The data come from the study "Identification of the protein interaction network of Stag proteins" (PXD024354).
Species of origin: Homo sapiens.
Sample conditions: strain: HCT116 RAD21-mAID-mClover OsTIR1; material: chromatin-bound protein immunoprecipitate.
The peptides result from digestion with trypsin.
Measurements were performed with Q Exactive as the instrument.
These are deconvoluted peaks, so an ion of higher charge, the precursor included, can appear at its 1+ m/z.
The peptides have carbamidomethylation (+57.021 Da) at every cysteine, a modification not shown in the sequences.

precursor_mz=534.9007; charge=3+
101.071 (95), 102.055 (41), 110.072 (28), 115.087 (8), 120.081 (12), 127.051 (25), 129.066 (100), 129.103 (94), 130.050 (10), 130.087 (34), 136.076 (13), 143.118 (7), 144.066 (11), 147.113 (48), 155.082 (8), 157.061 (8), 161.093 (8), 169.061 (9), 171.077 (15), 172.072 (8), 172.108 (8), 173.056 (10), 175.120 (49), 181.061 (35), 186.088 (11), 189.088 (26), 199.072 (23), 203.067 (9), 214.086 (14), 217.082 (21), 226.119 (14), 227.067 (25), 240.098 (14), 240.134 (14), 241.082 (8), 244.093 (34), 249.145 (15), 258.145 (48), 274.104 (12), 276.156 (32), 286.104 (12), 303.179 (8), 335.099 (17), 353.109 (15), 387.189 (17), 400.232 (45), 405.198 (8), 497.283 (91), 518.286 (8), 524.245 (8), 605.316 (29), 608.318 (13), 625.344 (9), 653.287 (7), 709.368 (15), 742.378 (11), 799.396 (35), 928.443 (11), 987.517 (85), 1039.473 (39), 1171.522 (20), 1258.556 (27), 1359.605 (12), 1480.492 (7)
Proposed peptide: AGDTSDQEGHSLEEK
Assignment confidence: 99%
Mods: none
Formula: C63H99N19O30
Precursor mass error: -0.2 ppm
Cleavages seen: 12 of 14
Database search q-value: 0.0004
Protein: ETS-related transcription factor Elf-4 (ELF4, Q99607)
Position in protein: 147-161
Observed mass: 1601.680 Da
Residues the ladder does not order: A1-G2, D6-Q7
Marked peaks: 101.071 [a2+], 102.055 [imm(E)], 110.072 [imm(H)], 129.066 [b2+], 129.103 [y1-H2O+], 130.087 [y1-NH3+], 147.113 [y1+], 161.093 [int TS-CO], 171.077 [int TS-H2O], 173.056 [int GD], 189.088 [int TS], 199.072 [int DT-H2O], 203.067 [int SD], 217.082 [int DT], 244.093 [b3+], 258.145 [y2-H2O+], 274.104 [int GDT], 276.156 [y2+], 387.189 [y3-H2O+], 405.198 [y3+], 518.286 [y4+], 605.316 [y5+], 742.378 [y6+], 799.396 [y7+], 928.443 [y8+], 1039.473 [y9-NH3+], 1171.522 [y10+], 1258.556 [y11+], 1359.605 [y12+]